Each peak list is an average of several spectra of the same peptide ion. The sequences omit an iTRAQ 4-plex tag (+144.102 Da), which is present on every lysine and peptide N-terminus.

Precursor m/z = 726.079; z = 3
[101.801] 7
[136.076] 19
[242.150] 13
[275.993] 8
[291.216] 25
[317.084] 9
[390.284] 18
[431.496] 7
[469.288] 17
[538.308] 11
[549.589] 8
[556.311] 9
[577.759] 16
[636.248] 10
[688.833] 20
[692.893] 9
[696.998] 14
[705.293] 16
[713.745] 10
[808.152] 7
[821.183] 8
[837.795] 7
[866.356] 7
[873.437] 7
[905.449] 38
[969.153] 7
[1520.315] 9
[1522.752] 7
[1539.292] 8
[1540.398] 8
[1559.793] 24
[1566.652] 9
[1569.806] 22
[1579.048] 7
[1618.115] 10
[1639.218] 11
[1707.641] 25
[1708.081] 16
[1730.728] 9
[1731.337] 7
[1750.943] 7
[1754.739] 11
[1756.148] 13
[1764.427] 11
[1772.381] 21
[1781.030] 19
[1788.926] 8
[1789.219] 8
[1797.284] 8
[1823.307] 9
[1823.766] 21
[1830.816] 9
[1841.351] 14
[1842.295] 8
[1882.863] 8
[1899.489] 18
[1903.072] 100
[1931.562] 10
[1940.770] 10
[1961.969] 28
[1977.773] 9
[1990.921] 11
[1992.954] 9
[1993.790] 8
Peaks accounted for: 136.076 -> Imm-Y, 291.216 -> y1, 390.284 -> y2, 469.288 -> b4, 538.308 -> b5-H2O, 905.449 -> b8
Top candidate: GGPISYADIIQLAGQSAVK
Est. probability: 90%
Modified residues: only the fixed ones | Explained intensity: 15% | Cleavages seen: 4 of 18 | Protein match: Thylakoid lumenal 29 kDa protein, chloroplastic (TL29, P82281) | Stretches of unproven order: G1-I4, S5-D8, I9-A17

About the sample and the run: The sample was sourced from Arabidopsis thaliana. Frag. method: HCD.